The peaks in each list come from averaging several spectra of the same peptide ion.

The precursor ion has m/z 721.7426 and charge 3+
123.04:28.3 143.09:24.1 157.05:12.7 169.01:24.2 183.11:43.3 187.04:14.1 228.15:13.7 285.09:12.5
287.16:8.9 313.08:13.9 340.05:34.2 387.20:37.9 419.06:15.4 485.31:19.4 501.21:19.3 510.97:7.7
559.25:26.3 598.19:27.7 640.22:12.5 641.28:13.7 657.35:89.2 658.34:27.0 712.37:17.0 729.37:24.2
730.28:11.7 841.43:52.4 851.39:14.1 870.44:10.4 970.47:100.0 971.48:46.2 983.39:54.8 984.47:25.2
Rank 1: AVGEQLISANPIELAVGNIVR - fairly confident
Formula: C95H163N27O30 | Calculated mass: 2162.2059 Da | Explained intensity: 63% | Bonds covered: 8 of 20
Matched peaks:
ion	m/z
y3	387.20
y4	501.21
y6	657.35
y8	841.43
y9	970.47
b3	228.15
b6	598.19
b10	983.39
y1-H2O	157.05
y6-NH3	640.22
b9-H2O	851.39
a2	143.09
y6 M+1	658.34
y9 M+1	971.48
b10 M+1	984.47

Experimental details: The analysed material came from Zea mays. Fragmentation type: HCD. Expect fragment mass errors of up to 0.5 m/z.